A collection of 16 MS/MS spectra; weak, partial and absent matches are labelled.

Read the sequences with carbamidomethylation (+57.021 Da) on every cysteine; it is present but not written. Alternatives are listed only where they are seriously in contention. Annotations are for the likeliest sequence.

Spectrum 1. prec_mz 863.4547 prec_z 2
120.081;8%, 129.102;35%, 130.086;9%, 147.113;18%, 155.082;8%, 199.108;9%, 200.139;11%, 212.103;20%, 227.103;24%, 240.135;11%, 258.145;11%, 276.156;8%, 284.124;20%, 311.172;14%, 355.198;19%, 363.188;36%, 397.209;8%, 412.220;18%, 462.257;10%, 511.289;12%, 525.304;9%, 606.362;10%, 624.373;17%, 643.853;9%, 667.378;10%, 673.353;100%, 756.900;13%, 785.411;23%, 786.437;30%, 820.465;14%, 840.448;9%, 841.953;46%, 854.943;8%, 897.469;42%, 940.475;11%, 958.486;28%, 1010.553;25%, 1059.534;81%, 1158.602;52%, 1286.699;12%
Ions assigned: y6 at 673.353 | y10 at 1059.534 | y11 at 1158.602 | y3 at 363.188 | y1-18 at 129.102 | y7 at 786.437 | y9 at 958.486 | int(PE) at 227.103 | y15^2+ at 785.411 | int(PN) at 212.103 | int(GPE) at 284.124 | int(PEK) at 355.198 | int(GPEK) at 412.220 | y1 at 147.113 | int(PNV) at 311.172 | y14^2+ at 756.900 | y12 at 1286.699 | y9-18 at 940.475 | y2-18 at 258.145 | y4 at 462.257 | y1-17 at 130.086 | int(PE-28) at 199.108 | y12^2+ at 643.853 | y2 at 276.156 | int(GP) at 155.082
Ranking:
1. (ac)-LGPEKVTGDIPNVSEK isolated at M+1 (confidence 0.90)
Matched intensity: 72%
Cleavages seen: 12 of 15
Observed mass: 1724.895 Da (M+1 peak)

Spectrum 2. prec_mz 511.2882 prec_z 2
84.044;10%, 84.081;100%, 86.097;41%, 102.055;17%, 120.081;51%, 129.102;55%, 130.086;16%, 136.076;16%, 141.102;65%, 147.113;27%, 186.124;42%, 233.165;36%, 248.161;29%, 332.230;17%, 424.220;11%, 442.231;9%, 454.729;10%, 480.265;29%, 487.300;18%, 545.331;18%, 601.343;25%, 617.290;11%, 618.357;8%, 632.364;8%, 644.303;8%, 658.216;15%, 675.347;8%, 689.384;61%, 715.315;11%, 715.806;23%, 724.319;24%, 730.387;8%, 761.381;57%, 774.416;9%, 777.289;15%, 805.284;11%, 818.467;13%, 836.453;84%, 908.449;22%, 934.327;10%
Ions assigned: no assignments
Ranking: unknown
Observed mass: 1020.562 Da

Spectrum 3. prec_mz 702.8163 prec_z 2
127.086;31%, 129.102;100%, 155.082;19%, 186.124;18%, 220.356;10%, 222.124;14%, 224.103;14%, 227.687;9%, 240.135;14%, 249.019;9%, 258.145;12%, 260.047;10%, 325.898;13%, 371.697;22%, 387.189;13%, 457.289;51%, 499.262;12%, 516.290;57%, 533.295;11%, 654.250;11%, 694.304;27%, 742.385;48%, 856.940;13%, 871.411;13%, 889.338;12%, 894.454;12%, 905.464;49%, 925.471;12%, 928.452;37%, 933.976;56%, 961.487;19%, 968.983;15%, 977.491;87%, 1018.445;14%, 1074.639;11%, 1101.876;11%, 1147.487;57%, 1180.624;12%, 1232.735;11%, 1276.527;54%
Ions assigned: no assignments
Ranking: no peptide assigned
Observed mass: 1403.618 Da

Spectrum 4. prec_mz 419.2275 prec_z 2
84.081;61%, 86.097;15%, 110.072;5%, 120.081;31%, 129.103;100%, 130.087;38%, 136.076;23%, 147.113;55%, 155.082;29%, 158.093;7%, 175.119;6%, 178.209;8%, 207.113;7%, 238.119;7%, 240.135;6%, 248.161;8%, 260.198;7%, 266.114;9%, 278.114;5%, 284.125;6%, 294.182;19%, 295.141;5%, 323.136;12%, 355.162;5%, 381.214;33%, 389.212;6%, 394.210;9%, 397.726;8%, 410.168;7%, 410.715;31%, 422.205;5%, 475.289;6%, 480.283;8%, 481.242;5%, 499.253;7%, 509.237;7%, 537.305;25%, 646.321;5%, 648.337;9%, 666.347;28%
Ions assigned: no assignments
Ranking: none found
Observed mass: 836.440 Da

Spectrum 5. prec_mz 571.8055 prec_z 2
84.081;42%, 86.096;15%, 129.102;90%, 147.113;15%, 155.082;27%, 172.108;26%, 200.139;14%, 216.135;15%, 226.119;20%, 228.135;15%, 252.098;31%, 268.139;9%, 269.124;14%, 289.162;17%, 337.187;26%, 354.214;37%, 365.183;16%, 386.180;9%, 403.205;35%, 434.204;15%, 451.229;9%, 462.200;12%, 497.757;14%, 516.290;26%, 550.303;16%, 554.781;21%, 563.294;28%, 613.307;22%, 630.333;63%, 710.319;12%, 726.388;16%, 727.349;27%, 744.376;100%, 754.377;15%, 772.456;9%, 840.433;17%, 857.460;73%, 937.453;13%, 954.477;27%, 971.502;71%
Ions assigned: no assignments
Ranking: unassigned
Observed mass: 1141.596 Da

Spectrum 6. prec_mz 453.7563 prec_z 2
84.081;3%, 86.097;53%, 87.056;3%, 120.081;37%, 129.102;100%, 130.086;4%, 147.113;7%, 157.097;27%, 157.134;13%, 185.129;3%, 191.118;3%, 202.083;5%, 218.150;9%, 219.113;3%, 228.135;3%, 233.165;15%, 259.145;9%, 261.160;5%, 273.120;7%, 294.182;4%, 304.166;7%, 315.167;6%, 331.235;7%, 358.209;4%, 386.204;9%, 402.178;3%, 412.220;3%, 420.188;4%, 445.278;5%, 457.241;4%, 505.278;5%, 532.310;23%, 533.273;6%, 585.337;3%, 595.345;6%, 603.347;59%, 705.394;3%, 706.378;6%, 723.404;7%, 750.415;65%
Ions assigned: y1-18 at 129.102 | y7 at 750.415 | y6 at 603.347 | imm. L/I at 86.097 | imm. F at 120.081 | y5 at 532.310 | int(LA-28) at 157.134 | y2 at 218.150 | int(ASNL) at 386.204 | int(ASN) at 273.120 | y1 at 147.113 | y3 at 331.235 | int(SNL) at 315.167 | y4 at 445.278 | int(SN) at 202.083 | y1-17 at 130.086 | int(FASN) at 420.188 | int(LA) at 185.129 | int(FA) at 219.113 | imm. K-17 at 84.081 | int(NL) at 228.135 | imm. N at 87.056 | y6-18 at 585.337 | int(FA-28) at 191.118
Ranking:
1. (ac)-IFASNLAK isolated at M+1 (confidence 0.90)
Matched intensity: 79%
Cleavages seen: 7 of 7
Observed mass: 905.498 Da (M+1 peak)

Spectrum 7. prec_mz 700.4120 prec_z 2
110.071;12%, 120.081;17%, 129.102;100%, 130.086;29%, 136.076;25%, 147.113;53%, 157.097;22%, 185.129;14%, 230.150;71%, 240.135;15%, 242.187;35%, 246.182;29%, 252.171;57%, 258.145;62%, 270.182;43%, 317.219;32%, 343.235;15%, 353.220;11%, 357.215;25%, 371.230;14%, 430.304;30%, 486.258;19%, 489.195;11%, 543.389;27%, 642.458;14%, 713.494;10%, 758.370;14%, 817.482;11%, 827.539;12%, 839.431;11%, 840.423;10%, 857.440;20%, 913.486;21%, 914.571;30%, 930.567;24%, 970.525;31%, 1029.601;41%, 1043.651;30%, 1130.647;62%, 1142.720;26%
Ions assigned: no assignments
Ranking: no confident match
Observed mass: 1398.809 Da

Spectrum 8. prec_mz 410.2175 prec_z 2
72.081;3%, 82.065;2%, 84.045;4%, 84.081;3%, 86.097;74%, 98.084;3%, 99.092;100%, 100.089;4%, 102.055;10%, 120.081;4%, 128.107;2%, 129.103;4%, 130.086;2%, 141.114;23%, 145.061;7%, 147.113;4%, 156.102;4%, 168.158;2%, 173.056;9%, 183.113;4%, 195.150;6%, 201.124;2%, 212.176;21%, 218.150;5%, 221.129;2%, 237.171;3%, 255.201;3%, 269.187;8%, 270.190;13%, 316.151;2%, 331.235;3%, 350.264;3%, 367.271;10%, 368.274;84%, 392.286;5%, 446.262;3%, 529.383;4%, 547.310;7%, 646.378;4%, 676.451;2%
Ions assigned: imm. L/I at 86.097 | y5 at 547.310 | y2 at 218.150 | y1-18 at 129.103 | y1 at 147.113 | b1 at 156.102 | imm. K-17 at 84.081 | y3 at 331.235 | y1-17 at 130.086 | a1 at 128.107 | y2-17 at 201.124
Ranking:
1. (ac)-LDDTIAK isolated at M+2 (confidence 0.90)
Matched intensity: 24%
Cleavages seen: 5 of 6
Observed mass: 818.420 Da (M+2 peak)

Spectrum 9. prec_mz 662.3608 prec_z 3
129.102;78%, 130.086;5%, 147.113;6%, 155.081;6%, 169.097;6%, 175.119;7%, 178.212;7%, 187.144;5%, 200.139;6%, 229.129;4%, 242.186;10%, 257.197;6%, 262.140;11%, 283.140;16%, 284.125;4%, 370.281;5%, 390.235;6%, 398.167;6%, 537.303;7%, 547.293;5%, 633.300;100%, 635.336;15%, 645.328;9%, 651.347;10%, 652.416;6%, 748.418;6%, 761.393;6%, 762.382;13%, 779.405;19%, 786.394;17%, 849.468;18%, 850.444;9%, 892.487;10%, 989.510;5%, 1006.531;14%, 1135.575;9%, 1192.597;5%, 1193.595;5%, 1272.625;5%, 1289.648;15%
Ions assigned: y1-18 at 129.102 | y6 at 779.405 | y14^2+ at 786.394 | int(PAN) at 283.140 | y11 at 1289.648 | y8 at 1006.531 | y6-17 at 762.382 | y2 at 262.140 | y5 at 651.347 | y7 at 892.487 | y11^2+ at 645.328 | y15^2+ at 850.444 | y9 at 1135.575 | y4 at 537.303 | y1 at 147.113 | y3 at 390.235 | y6-18 at 761.393 | int(NPGE) at 398.167 | y10 M+1 at 1193.595 | y1-17 at 130.086 | y10 at 1192.597 | y11-17 at 1272.625 | y8-17 at 989.510 | int(PGE) at 284.125
Ranking:
1. (ac)-LKKPANPGENIQNFKDK isolated at M+2 (confidence 0.99)
Matched intensity: 58%
Cleavages seen: 13 of 16
Observed mass: 1984.061 Da (M+2 peak)

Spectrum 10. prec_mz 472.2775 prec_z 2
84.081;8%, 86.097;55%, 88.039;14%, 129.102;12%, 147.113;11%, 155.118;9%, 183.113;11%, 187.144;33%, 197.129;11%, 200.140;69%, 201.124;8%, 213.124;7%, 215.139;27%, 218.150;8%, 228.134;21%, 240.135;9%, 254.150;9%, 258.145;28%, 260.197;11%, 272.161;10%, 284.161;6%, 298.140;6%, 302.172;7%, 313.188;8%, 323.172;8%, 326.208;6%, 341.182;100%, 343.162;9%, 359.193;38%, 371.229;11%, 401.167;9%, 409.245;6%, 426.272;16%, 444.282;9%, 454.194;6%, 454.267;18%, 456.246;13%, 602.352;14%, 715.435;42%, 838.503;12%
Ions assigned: imm. L/I at 86.097 | y6 at 715.435 | a1 at 88.039 | y5 at 602.352 | b4 at 456.246 | y1-18 at 129.102 | y1 at 147.113 | y2 at 260.197 | y3-18 at 371.229 | int(NVE) at 343.162 | a2 at 201.124 | imm. K-17 at 84.081
Ranking:
1. N(deam)ILNVEIK (confidence 0.95)
Matched intensity: 29%
Cleavages seen: 5 of 7
Observed mass: 942.540 Da

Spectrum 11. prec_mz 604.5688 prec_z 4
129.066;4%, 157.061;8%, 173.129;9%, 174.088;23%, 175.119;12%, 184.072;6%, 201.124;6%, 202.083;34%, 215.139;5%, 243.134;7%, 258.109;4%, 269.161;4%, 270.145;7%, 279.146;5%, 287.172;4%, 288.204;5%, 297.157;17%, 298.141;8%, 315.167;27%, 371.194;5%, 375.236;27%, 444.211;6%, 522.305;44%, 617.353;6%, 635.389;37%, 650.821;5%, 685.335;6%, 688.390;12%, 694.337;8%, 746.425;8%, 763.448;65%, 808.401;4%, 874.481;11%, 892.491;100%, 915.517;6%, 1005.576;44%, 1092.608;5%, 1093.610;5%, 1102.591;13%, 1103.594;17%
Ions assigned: no assignments
Ranking: not identified
Observed mass: 2414.246 Da

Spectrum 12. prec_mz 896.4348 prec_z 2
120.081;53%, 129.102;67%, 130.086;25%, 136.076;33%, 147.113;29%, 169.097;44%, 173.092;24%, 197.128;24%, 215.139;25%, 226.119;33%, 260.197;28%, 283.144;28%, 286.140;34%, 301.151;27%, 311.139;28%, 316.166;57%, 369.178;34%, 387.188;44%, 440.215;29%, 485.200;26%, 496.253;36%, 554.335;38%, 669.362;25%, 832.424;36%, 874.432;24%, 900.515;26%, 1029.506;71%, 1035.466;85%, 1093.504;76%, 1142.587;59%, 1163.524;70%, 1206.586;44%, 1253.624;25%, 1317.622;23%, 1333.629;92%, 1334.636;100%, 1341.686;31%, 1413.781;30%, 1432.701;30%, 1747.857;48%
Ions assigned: y10 at 1334.636 | y8 at 1093.504 | y8-64 at 1029.506 | y1-18 at 129.102 | y9-64 at 1142.587 | imm. F at 120.081 | b4 at 387.188 | y9 at 1206.586 | y4 at 554.335 | y6 at 832.424 | b3 at 286.140 | b4-18 at 369.178 | imm. Y at 136.076 | y11-64 at 1341.686 | y1 at 147.113 | b5-18 at 440.215 | y2 at 260.197 | int(TAQ-18) at 283.144 | int(TAQ) at 301.151 | y5 at 669.362 | y1-17 at 130.086 | y10-17 at 1317.622
Ranking:
1. GDITAQINM(ox)YDFFIK (confidence 0.99)
Matched intensity: 56%
Cleavages seen: 10 of 14
Observed mass: 1790.855 Da

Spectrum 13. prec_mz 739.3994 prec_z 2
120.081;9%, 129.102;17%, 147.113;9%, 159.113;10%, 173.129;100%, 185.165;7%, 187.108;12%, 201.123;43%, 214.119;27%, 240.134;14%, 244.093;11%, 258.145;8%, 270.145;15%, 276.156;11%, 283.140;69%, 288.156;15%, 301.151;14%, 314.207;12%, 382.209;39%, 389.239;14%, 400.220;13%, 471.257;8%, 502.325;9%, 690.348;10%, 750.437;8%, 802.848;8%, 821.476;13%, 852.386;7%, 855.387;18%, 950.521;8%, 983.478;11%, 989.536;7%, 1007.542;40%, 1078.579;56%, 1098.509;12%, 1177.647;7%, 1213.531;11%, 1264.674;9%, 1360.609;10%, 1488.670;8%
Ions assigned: y10 at 1078.579 | y9 at 1007.542 | y1-18 at 129.102 | y3 at 389.239 | y7 at 821.476 | y2 at 276.156 | imm. F at 120.081 | y4 at 502.325 | y1 at 147.113 | y12 at 1264.674 | y8 at 950.521 | y2-18 at 258.145 | y6 at 750.437 | y11 at 1177.647 | y9-18 at 989.536
Ranking:
1. (ac)-AVSVAGEATFLIEK isolated at M+1 (confidence 0.99)
Matched intensity: 31%
Cleavages seen: 11 of 13
Observed mass: 1476.784 Da (M+1 peak)

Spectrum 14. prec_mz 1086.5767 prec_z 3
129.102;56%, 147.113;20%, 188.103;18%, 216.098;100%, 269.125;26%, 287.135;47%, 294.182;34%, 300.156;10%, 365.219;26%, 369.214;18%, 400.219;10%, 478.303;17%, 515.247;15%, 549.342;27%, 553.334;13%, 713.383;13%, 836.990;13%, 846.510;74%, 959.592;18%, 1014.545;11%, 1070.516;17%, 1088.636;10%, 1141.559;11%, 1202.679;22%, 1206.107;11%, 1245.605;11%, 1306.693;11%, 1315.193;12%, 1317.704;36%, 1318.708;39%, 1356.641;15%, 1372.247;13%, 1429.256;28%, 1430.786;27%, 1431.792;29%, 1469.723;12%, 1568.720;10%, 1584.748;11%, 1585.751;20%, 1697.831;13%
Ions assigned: no assignments
Ranking: unassigned
Observed mass: 3256.708 Da

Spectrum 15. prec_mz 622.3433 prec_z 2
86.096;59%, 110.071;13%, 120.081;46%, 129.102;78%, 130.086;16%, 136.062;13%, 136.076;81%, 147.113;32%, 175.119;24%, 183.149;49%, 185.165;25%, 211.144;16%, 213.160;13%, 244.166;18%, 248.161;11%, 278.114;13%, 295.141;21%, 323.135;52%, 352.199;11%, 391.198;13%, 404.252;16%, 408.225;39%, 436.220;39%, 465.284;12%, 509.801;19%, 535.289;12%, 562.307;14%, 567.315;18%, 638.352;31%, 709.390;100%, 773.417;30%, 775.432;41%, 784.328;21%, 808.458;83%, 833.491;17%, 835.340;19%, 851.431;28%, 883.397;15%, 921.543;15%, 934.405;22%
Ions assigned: y6 at 709.390 | y7 at 808.458 | imm. Y at 136.076 | y1-18 at 129.102 | imm. L/I at 86.096 | b3 at 323.135 | int(PI-28) at 183.149 | b4 at 436.220 | a4 at 408.225 | y1 at 147.113 | y5 at 638.352 | int(IV-28) at 185.165 | a3 at 295.141 | y9^2+ at 509.801 | y4 at 567.315 | int(PI) at 211.144 | y1-17 at 130.086 | y3 at 404.252 | y8 at 921.543 | int(IV) at 213.160 | b5 at 535.289
Ranking:
1. (pyro)-ENPIVAAYKEK (confidence 0.90)
Matched intensity: 68%
Cleavages seen: 8 of 10
Observed mass: 1242.672 Da

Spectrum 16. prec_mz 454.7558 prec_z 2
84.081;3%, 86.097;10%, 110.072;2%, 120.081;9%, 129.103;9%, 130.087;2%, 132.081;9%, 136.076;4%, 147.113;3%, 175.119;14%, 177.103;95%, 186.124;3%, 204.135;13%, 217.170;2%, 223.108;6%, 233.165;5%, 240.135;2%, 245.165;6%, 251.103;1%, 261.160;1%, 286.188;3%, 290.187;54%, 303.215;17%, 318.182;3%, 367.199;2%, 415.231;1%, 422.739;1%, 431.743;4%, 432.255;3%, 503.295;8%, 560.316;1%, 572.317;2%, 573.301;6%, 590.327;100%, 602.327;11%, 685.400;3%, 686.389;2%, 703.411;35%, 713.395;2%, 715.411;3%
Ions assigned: y5 at 590.327 | y6 at 703.411 | imm. L/I at 86.097 | y1-18 at 129.103 | y4 at 503.295 | y5-17 at 573.301 | imm. K-17 at 84.081 | y1 at 147.113 | y6-18 at 685.400 | y5-18 at 572.317 | y6-17 at 686.389 | y1-17 at 130.087
Ranking:
1. W(ox)LSKNNK isolated at M+3 (confidence 0.90)
Matched intensity: 40%
Cleavages seen: 4 of 6
Observed mass: 907.497 Da (M+3 peak)

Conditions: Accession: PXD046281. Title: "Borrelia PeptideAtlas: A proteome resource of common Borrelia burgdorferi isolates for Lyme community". Species: Borreliella burgdorferi.